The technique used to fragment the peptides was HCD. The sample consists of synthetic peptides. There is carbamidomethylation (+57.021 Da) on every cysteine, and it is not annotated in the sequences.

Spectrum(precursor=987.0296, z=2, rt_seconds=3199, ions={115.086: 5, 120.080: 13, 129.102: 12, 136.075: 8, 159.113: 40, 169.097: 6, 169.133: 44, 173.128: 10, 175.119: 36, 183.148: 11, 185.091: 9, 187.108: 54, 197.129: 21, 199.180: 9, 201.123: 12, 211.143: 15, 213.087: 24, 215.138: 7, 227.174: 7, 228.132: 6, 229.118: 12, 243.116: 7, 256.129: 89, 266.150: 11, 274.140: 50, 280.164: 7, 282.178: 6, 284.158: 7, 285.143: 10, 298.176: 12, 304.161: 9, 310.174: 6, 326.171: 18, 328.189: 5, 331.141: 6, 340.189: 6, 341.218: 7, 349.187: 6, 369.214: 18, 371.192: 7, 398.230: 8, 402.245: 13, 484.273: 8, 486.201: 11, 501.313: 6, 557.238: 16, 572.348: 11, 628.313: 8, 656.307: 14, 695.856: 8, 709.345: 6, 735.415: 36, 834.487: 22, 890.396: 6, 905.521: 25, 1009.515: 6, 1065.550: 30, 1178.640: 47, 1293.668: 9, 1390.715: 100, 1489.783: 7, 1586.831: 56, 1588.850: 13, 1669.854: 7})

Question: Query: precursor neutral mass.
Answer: 1972.045 Da, from (m/z − 1.00728) × 2.

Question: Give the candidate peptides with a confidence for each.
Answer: SVSLPVPDLCAVYAVQVR [high]

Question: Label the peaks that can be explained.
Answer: 136.075 is imm Y, 159.113 is a2+, 169.097 is b2-H2O+, 169.133 is internal-PV-CO, 173.128 is internal-SL-CO, 175.119 is y1+, 183.148 is internal-LP-CO, 185.091 is internal-PD-CO, 187.108 is b2+, 197.129 is internal-PV, 201.123 is internal-SL, 211.143 is internal-LP, 213.087 is internal-PD, 228.132 is internal-VQ, 229.118 is internal-DL, 256.129 is b3-H2O+, 274.140 is b3+, 280.164 is internal-SLP-H2O, 298.176 is internal-SLP, 326.171 is internal-PDL, 331.141 is internal-CAV, 369.214 is b4-H2O+, 402.245 is y3+, 484.273 is b5+, 486.201 is internal-PDLC, 501.313 is y4+, 557.238 is internal-PDLCA, 572.348 is y5+, 656.307 is internal-PDLCAV, 695.856 is y12++, 735.415 is y6+, 834.487 is y7+, 905.521 is y8+, 1065.550 is y9+, 1178.640 is y10+, 1293.668 is y11+, 1390.715 is y12+, 1489.783 is y13+, 1586.831 is y14+

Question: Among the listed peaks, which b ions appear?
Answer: b2, b3 and b5.